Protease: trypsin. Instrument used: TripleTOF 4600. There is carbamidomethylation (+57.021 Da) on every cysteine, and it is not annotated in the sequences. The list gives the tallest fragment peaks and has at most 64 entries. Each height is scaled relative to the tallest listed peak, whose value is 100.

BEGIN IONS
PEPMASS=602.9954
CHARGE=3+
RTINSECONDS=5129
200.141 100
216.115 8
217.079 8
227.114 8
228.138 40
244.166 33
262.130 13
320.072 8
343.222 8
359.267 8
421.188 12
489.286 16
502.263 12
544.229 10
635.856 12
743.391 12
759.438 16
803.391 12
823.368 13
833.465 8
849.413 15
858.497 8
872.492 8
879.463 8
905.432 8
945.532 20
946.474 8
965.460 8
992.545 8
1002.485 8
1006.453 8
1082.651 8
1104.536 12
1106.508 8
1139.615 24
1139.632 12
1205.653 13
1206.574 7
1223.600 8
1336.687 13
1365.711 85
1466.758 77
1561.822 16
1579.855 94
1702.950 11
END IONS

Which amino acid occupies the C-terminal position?
Lysine (K).

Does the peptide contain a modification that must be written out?
None.

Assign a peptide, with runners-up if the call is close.
1. NILTPEGHSVSELSVPK: 99%

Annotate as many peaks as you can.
{"a2": 200.141, "b2": 228.138, "y2": 244.166, "int PEGH": 421.188, "y7": 759.438, "y8": 858.497, "y9": 945.532, "y11": 1139.615, "y13": 1365.711, "y14": 1466.758, "y15-H2O": 1561.822, "y15": 1579.855}

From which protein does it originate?
Mitochondrial carnitine/acylcarnitine carrier protein (slc25a20.S, Q5U4N6), residues 195 to 211.

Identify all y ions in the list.
y2, y7, y8, y9, y11, y13, y14 and y15.

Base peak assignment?
m/z 200.141 is due to a2, that is, the first 2 residues (NI), charge 1+, minus CO.